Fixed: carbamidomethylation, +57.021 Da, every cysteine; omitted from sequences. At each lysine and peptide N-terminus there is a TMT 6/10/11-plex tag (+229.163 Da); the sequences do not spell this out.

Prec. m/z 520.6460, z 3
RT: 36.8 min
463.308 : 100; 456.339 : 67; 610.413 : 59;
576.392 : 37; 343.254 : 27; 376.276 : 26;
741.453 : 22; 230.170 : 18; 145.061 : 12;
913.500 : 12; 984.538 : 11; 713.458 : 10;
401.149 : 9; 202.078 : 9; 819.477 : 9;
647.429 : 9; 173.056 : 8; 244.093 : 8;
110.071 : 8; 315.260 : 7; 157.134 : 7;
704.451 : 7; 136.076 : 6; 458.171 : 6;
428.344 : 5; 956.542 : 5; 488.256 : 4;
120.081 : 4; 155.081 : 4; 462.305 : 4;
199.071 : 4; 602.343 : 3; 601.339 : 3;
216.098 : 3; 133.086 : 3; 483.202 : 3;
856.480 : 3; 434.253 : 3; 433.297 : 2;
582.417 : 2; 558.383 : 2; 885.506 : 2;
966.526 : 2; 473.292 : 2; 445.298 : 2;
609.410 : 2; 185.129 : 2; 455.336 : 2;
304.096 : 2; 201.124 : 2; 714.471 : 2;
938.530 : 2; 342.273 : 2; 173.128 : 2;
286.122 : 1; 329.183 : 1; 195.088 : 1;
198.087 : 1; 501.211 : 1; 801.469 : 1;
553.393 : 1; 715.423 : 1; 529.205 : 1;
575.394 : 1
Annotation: int. DG-28 at 145.061 | int. PG at 155.081 | int. AL-28 at 157.134 | int. DG at 173.056 | int. LS-28 at 173.128 | int. AL at 185.129 | int. LS at 201.124 | whole tag at 230.170 | int. DGA at 244.093 | int. PGM at 286.122 | int. GMD at 304.096 | a1 at 315.260 | int. GALS at 329.183 | b1 at 343.254 | y1 at 376.276 | int. PGMD at 401.149 | a2 at 428.344 | y2-18 at 445.298 | b2 at 456.339 | int. PGMDG at 458.171 | y2 at 463.308 | int. PGMDGA at 529.205 | b3 at 553.393 | y3-18 at 558.383 | y3 at 576.392 | a4 at 582.417 | b4 at 610.413 | y4 at 647.429 | y5 at 704.451 | a5 at 713.458 | b5 at 741.453 | y6-18 at 801.469 | y6 at 819.477 | b6 at 856.480 | a7 at 885.506 | b7 at 913.500 | a8 at 956.542 | b8-18 at 966.526 | b8 at 984.538
Top candidate: IIPGMDGALSK
Probability correct: 99%
Mods: only the fixed ones; Elemental formula: C64[13C]8H124N14[15N]2O19S; Precursor mass error: +0.2 ppm; Intensity explained: 87%; Backbone bonds with an ion: 10 of 10; Order not shown by the fragments: none

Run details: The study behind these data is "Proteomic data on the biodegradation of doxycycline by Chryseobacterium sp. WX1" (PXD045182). Sample organism: Chryseobacterium sp. P567. The protein sample was treated with trypsin for digestion. Mass spectrometer Orbitrap Exploris 480, fragmentation HCD.